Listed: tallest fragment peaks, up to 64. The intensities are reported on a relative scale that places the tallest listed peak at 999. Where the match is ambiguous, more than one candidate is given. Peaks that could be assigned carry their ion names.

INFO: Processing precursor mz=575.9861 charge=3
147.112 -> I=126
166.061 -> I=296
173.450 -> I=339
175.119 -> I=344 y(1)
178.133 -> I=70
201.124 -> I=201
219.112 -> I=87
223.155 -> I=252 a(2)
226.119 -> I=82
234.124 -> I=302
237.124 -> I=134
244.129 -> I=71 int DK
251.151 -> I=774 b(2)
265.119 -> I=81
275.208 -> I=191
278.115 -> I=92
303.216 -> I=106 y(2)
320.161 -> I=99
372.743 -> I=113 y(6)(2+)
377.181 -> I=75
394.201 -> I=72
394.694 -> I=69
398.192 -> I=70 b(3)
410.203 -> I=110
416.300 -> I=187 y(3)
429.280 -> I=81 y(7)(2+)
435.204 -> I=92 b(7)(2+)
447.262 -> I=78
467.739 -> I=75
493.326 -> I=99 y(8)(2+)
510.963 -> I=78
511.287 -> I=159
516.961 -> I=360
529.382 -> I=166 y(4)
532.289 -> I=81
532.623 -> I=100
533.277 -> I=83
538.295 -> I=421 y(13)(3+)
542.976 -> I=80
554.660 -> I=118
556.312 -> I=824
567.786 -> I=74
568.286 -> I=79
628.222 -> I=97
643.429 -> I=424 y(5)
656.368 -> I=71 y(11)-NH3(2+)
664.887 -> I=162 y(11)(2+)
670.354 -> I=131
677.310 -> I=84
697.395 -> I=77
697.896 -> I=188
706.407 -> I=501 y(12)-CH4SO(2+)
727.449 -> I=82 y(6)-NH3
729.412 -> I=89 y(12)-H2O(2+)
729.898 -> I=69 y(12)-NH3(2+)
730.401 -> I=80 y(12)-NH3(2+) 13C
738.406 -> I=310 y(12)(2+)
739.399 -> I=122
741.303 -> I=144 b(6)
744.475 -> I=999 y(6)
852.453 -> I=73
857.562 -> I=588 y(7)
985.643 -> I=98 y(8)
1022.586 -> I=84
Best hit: LHM(ox)NNDKLTNLLKR
Estimated probability: 0.99
Calculated mass: 1724.9356 Da | Error: +0.5 ppm | Explained intensity: 54% | Bonds covered: 11 of 13 | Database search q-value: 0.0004 | Observed mass: 1724.936 Da | Order taken from the database: N4-D6

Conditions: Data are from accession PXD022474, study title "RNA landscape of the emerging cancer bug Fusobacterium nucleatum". Sample species: Fusobacterium nucleatum subsp. nucleatum ATCC 23726. Proteins alkylated, acetone precipitated and trypsin digested; peptides desalted and analysed by nano LC-MS/MS on an Orbitrap Fusion with PicoView ion source. Experimental condition: strain: ATCC 23726. Cleaved with trypsin. Mass spectrometer Orbitrap Fusion, fragmentation HCD.